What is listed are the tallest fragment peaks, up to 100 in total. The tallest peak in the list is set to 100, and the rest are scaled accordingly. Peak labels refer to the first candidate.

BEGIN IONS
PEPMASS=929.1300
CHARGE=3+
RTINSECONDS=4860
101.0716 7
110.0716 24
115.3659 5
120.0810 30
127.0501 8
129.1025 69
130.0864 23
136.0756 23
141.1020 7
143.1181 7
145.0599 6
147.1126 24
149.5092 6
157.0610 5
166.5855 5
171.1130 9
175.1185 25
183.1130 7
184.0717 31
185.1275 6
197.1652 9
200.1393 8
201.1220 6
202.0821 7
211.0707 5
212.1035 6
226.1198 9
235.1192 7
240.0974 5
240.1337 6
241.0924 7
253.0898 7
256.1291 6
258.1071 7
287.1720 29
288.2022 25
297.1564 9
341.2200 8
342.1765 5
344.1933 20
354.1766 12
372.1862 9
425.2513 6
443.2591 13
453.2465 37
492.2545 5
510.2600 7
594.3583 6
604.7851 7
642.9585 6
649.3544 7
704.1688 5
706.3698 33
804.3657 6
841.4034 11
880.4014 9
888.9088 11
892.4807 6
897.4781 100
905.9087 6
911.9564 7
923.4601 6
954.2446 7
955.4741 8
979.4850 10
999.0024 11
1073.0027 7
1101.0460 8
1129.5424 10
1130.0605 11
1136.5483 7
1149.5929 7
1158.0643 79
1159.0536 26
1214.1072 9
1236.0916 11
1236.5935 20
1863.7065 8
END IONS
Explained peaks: 1158.0643 y27++, 129.1025 y1-H2O, 453.2465 b6-H2O, 706.3698 y8, 184.0717 b3-H2O, 120.0810 imm(F), 147.1126 y1, 130.0864 y1-NH3, 344.1933 a5, 1236.5935 y29++ isotope, 354.1766 b5-H2O, 1236.0916 y29++, 999.0024 y23++, 1129.5424 y26++, 372.1862 b5, 297.1564 b4-H2O, 955.4741 y22++, 1101.0460 y25++, 127.0501 b2-H2O, 649.3544 y7, 510.2600 b7-H2O, 202.0821 b3, 1149.5929 y13, 911.9564 y21++, 892.4807 y10, 923.4601 p-NH3+++, 145.0599 b2
Putative IDs:
#1 GSGLGVGGGFSSSSGRATGGGLSSVGGGSSTIK 90%
Mods: none
Monoisotopic mass: 2784.3638 Da
Precursor error: +1.6 ppm
Explained intensity: 47%
Backbone bonds with an ion: 15 of 32
Protein's organism: Homo sapiens
Observed mass: 2784.368 Da
Order not fixed by the main ion series: G1-S2, G9-F10, S13-G20, G21-S23, S24-V25, G27-I32

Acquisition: Derived from Homo sapiens. Experimental condition: material: primary fibroblasts; treatment: untreated control; extract: nuclear protein fraction; method: LC-MS/MS Q Exactive, data-dependent, label-free. Spectra were acquired by HCD fragmentation.